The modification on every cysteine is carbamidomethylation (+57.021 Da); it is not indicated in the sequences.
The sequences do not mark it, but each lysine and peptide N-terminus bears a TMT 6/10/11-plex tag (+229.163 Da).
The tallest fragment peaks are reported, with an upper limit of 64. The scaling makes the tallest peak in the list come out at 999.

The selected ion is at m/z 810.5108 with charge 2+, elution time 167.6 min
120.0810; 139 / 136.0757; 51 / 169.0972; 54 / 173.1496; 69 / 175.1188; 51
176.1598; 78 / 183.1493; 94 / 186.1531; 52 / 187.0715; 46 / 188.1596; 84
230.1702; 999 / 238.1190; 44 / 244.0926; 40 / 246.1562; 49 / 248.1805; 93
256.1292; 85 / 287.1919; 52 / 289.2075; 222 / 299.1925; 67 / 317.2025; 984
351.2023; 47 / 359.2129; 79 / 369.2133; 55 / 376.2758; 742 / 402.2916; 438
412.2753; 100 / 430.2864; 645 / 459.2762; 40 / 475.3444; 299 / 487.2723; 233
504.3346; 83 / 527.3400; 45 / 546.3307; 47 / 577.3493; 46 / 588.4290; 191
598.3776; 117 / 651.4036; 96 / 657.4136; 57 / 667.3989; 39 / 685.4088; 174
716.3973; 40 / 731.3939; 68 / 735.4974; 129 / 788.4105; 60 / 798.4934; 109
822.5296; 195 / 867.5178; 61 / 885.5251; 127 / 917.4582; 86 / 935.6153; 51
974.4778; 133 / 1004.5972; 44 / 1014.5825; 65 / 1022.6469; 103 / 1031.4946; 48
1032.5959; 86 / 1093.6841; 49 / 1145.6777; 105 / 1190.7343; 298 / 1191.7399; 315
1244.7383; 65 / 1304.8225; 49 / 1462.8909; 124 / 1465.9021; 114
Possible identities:
1. SLPASLSFLVK | 99%
Formula: C71[13C]8H132N14[15N]2O19
Share of listed intensity explained: 77%
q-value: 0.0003
Protein match: Protein scribble homolog (SCRIB, Q14160)
Residues: 165-175
Observed mass: 1619.007 Da
Residues the ladder does not order: none
Annotation:
120.0810,imm F
169.0972,int(PA)
230.1702,cleaved tag
238.1190,int(PAS-H2O)
256.1292,int(PAS)
289.2075,a1
317.2025,b1
369.2133,int(LPAS)
376.2758,y1
402.2916,a2
412.2753,b2-H2O
430.2864,b2
475.3444,y2
527.3400,b3
588.4290,y3
598.3776,b4
657.4136,a5
667.3989,b5-H2O
685.4088,b5
735.4974,y4
798.4934,b6
822.5296,y5
867.5178,b7-H2O
885.5251,b7
935.6153,y6
1004.5972,a8
1014.5825,b8-H2O
1022.6469,y7
1032.5959,b8
1093.6841,y8
1145.6777,b9
1190.7343,y9
1191.7399,y9 isotope
1244.7383,b10

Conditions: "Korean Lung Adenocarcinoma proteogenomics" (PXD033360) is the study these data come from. Species sampled: Homo sapiens. Experimental condition: material: lung tissue; clinical group: never-smoker lung adenocarcinoma without EGFR or ALK alteration; extract: tryptic peptides, high-pH reversed-phase fraction, global proteome; fraction: 6. The protein sample was treated with trypsin for digestion. Acquisition details: instrument Q Exactive, fragmentation HCD.